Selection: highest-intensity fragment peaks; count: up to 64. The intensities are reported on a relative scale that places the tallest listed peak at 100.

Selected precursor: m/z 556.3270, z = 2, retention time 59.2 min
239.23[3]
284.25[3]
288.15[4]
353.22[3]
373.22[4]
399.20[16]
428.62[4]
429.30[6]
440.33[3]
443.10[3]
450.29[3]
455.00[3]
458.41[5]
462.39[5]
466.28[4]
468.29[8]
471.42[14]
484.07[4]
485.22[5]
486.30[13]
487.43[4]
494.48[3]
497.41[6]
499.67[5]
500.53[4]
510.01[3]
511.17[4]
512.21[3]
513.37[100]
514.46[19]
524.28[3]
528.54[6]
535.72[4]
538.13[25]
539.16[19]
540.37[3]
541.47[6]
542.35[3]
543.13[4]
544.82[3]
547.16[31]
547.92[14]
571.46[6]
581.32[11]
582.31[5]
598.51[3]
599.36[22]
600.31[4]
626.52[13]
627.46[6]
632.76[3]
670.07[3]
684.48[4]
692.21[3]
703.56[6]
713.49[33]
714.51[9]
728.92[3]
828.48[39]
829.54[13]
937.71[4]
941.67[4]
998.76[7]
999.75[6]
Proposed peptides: {"IGIDSLPQIR": "near certain"}
PTMs: none
Calculated monoisotopic mass: 1110.6397 Da
Error: -0.2 ppm
Share of listed intensity explained: 63%
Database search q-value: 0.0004
From protein: Glutamine synthetase (SAMN02745229_04102, A0A1M6GJZ8)
Species: Butyrivibrio fibrisolvens
Interpreted peaks:
y2: 288.15
y4: 513.37
y5: 626.52
y6: 713.49
y7: 828.48
y8: 941.67
y8²⁺: 471.42
b3: 284.25
b4: 399.20
b5: 486.30
b6: 599.36
b9: 937.71
b5-H2O: 468.29
b6-H2O: 581.32
parent-H2O²⁺: 547.16
b5 M+1: 487.43
y4 M+1: 514.46
b6-H2O M+1: 582.31
b6 M+1: 600.31
y5 M+1: 627.46
y6 M+1: 714.51
y7 M+1: 829.54

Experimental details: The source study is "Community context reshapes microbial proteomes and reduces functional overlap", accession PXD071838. Seven gut bacterial species were grown in YCFA medium with wheat straw fiber or fructose as single cultures, pairwise cultures and four-member consortia to test how community partners reshape each species' proteome. Cell pellets and culture supernatants were profiled by GeLC-MS/MS or fractionated shotgun proteomics. Digested with trypsin. Spectra were acquired by CID fragmentation. Expect fragment mass errors of up to 0.5 m/z.